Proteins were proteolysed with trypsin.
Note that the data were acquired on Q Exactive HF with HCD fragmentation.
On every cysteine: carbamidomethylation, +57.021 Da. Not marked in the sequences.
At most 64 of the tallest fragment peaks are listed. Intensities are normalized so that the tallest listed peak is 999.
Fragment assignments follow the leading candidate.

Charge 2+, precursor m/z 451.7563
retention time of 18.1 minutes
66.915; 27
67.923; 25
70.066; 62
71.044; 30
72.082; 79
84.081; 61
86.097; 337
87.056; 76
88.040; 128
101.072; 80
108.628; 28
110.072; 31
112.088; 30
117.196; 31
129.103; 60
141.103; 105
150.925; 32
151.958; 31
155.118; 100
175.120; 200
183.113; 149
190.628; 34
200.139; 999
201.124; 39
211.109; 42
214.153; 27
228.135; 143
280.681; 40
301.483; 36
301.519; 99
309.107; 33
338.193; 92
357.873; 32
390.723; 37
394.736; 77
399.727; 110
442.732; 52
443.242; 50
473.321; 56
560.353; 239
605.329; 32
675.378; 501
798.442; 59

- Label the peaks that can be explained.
  m/z 200.139: a2
m/z 675.378: y6
m/z 86.097: immonium L/I
m/z 560.353: y5
m/z 175.120: y1
m/z 228.135: b2
m/z 88.040: immonium D
m/z 338.193: y6(2+)
m/z 72.082: immonium V
m/z 394.736: y7(2+)
m/z 87.056: a1
m/z 84.081: immonium K-17
m/z 473.321: y4
m/z 443.242: prec-17(2+)
m/z 211.109: b2-17
m/z 280.681: y5(2+)
m/z 112.088: immonium R-17

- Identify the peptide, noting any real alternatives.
  NIDSAVKR
Reliability: confident

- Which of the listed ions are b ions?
  b2.

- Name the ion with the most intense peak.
  What appears at m/z 200.139 is a2, namely the first 2 residues (NI), charge 1+, minus CO.